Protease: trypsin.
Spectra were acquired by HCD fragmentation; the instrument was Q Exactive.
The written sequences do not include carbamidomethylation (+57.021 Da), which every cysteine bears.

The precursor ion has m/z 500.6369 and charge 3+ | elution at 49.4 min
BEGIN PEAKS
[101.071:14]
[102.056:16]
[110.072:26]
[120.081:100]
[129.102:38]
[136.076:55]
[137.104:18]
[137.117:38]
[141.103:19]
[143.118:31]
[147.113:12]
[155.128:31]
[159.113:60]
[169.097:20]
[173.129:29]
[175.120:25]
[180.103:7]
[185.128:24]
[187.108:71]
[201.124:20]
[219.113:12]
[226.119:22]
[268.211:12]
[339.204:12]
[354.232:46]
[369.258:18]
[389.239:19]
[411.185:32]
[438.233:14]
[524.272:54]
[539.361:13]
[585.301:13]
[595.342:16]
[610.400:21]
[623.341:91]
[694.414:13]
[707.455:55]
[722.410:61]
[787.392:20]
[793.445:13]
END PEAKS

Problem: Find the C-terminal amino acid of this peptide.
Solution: Lysine [K].

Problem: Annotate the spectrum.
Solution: 102.056 -> imm E, 137.117 -> y1-H2O, 155.128 -> y1, 226.119 -> internal-PAG, 268.211 -> y2, 339.204 -> internal-VAPA, 354.232 -> y7 2+, 369.258 -> y3, 411.185 -> b3, 524.272 -> b4, 539.361 -> y5, 595.342 -> a5, 610.400 -> y6, 623.341 -> b5, 694.414 -> a6, 707.455 -> y7, 722.410 -> b6, 793.445 -> b7

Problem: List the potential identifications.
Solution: R[Label:13C(6)15N(4)]EDLVVAPAGITLK[Label:13C(6)15N(2)] (99%)